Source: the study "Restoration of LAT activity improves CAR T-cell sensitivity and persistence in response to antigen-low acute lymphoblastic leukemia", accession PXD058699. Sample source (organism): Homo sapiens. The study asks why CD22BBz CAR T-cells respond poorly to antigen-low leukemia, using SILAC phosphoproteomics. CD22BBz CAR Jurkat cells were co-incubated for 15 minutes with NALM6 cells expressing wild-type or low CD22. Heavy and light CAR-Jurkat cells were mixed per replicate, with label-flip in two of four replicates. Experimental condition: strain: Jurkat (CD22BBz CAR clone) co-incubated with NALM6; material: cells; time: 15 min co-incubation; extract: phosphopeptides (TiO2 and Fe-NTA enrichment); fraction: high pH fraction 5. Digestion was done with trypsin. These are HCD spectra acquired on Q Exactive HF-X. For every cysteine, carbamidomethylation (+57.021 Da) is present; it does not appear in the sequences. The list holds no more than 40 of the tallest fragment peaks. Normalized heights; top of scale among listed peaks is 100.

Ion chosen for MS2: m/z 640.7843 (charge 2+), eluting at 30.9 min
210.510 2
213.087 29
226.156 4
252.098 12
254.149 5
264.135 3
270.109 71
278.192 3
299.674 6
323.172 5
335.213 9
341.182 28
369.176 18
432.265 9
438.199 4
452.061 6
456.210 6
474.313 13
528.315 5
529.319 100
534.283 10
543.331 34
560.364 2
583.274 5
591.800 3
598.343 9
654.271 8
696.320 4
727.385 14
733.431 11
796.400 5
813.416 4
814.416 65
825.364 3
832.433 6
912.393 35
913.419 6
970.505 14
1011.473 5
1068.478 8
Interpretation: DPGVSES[Phospho]PPPGR[Label:13C(6)], 99%
Modifications: phosphorylation on S7 and a heavy SILAC label on R12
Molecular formula: C44[13C]6H80N15O22P
Explained intensity: 81%
Backbone bonds with an ion: 9 of 11
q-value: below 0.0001
Protein: Pro-interleukin-16 (IL16, Q14005)
Residues: 916-927
Measured neutral mass: 1279.554 Da
Residues the ladder does not order: P10-R12
Marked peaks: 335.21 (y3), 432.27 (y4), 529.32 (y5), 696.32 (y6), 825.36 (y7), 912.39 (y8), 1011.47 (y9), 1068.48 (y10), 583.27 (y11(2+)), 213.09 (b2), 270.11 (b3), 369.18 (b4), 456.21 (b5), 598.34 (y6-H3PO4), 299.67 (y6-H3PO4(2+)), 727.39 (y7-H3PO4), 814.42 (y8-H3PO4), 970.51 (y10-H3PO4), 534.28 (y11-H3PO4(2+)), 252.10 (b3-H2O), 438.20 (b5-H2O), 654.27 (b7-H3PO4), 341.18 (a4), 591.80 (p-H3PO4(2+)), 254.15 (int(PGV))